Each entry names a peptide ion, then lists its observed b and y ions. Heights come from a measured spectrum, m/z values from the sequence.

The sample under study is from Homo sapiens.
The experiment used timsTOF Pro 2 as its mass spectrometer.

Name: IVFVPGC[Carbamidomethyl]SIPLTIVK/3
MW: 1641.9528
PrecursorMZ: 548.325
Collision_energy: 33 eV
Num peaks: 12
246.181 87 y2
360.228 59 b3
459.297 42 b4
460.313 48 y4
613.371 40 b6
670.450 100 y6
773.401 19 b7
783.534 6 y7
860.433 37 b8
870.566 27 y8
1087.618 55 y10
1184.671 76 y11

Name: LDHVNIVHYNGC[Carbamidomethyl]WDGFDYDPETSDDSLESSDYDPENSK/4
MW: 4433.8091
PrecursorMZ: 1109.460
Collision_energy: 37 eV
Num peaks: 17
287.645 70 y5^2+
348.188 79 y3
465.246 100 b4
574.283 80 y5
635.757 73 y11^2+
689.310 85 y6
692.299 59 y12^2+
711.833 47 b12^2+
735.815 86 y13^2+
850.842 98 y15^2+
852.373 75 y7
862.386 79 b14^2+
967.400 79 y8
1054.432 39 y9
1141.464 43 y10
1160.990 53 b19^2+
1270.507 41 y11

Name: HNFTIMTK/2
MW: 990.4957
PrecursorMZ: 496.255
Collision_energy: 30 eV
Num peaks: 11
248.160 66 y2
252.109 100 b2
379.201 58 y3
399.178 42 b3
492.285 5 y4
500.225 40 b4
613.309 36 b5
740.401 67 y6
744.350 42 b6
845.397 47 b7
854.444 26 y7

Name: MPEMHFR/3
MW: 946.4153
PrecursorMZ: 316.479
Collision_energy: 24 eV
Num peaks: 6
230.127 66 y3^2+
322.187 100 y2
408.695 56 y6^2+
459.246 36 y3
590.287 92 y4
719.329 82 y5

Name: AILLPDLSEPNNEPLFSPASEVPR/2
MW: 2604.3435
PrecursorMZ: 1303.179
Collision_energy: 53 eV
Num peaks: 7
272.172 100 y2
623.376 42 b6
736.460 62 b7
755.405 71 y7
952.535 42 b9
1199.642 35 y11
1277.674 53 b12

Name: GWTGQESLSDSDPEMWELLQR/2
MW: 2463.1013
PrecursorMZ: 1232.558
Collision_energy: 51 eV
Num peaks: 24
303.178 20 y2
345.156 29 b3
402.177 42 b4
416.262 53 y3
529.346 25 y4
530.236 22 b5
658.388 57 y5
659.278 73 b6
746.310 21 b7
844.468 80 y6
859.394 100 b8
946.427 31 b9
975.508 92 y7
1061.453 30 b10
1104.551 20 y8
1148.485 19 b11
1201.603 59 y9
1263.512 44 b12
1316.630 14 y10
1403.662 23 y11
1489.608 13 b14
1518.689 29 y12
1605.721 27 y13
1620.648 14 b15

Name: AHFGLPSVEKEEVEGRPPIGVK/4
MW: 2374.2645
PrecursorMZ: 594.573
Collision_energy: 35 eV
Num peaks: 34
209.103 32 b2
312.169 31 b6^2+
356.172 50 b3
405.219 30 b8^2+
412.261 57 y8^2+
413.193 82 b4
476.782 34 y9^2+
513.340 28 y5
526.277 48 b5
590.838 33 y11^2+
598.309 43 b11^2+
610.392 44 y6
655.359 33 y12^2+
662.830 46 b12^2+
710.362 28 b7
712.364 30 b13^2+
719.407 50 y13^2+
766.493 40 y7
783.928 100 y14^2+
809.430 38 b8
823.515 17 y8
833.462 48 y15^2+
876.978 61 y16^2+
925.505 36 y17^2+
938.473 20 b9
952.557 21 y9
980.500 22 b18^2+
982.047 24 y18^2+
1010.557 38 y19^2+
1051.626 32 y10
1066.568 18 b10
1180.668 33 y11
1309.711 33 y12
1437.806 30 y13

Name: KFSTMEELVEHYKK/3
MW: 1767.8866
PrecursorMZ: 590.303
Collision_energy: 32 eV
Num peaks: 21
288.169 60 y4^2+
402.224 27 y6^2+
438.271 34 y3
458.766 52 y7^2+
575.330 82 y4
595.291 48 b5
653.329 100 y10^2+
703.853 29 y11^2+
704.373 39 y5
724.333 35 b6
747.369 54 y12^2+
747.850 43 b12^2+
803.441 47 y6
811.898 23 b13^2+
820.903 44 y13^2+
853.376 45 b7
916.525 85 y7
966.460 24 b8
1045.568 33 y8
1065.529 54 b9
1174.610 68 y9

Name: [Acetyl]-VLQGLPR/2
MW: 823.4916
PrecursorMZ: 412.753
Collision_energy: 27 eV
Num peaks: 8
272.172 51 y2
383.229 22 b3
385.256 100 y3
440.250 20 b4
442.277 16 y4
553.334 20 b5
570.336 17 y5
683.420 17 y6

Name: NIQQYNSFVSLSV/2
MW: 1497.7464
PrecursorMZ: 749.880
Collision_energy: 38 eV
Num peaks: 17
205.118 35 y2
318.202 40 y3
356.193 46 b3
405.234 28 y4
484.251 40 b4
504.303 42 y5
647.315 100 b5
651.371 41 y6
738.403 9 y7
761.358 41 b6
848.390 56 b7
852.446 38 y8
995.458 47 b8
1015.509 31 y9
1094.526 43 b9
1143.568 18 y10
1181.559 60 b10